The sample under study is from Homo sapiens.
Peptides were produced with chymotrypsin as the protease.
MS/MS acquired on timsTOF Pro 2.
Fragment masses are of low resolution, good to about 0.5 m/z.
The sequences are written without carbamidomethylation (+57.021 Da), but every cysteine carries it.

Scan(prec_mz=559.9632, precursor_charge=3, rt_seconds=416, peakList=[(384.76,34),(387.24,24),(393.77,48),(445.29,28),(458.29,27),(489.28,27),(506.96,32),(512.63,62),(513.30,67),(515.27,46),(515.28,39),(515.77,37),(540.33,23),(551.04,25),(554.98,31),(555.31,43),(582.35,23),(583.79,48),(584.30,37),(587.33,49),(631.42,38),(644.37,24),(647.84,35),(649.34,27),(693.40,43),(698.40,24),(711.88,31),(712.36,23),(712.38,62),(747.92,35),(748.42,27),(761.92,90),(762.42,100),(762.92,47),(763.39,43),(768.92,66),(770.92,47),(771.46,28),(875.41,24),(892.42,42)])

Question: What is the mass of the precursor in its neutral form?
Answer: The value is 1676.868 Da, the product of (m/z − 1.00728) and 3.

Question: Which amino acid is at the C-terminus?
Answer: Histidine, symbol H.

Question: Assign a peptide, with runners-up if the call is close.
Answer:
1. AALKKHHEEEIVHH	0.99

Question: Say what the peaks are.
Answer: [(393.77, "b(7)++"), (458.29, "b(8)++"), (515.27, "y(8)++"), (583.79, "y(9)++"), (587.33, "b(10)++"), (647.84, "y(10)++"), (649.34, "b(6)"), (693.40, "b(12)++"), (711.88, "y(11)++"), (761.92, "b(13)++"), (892.42, "y(7)")]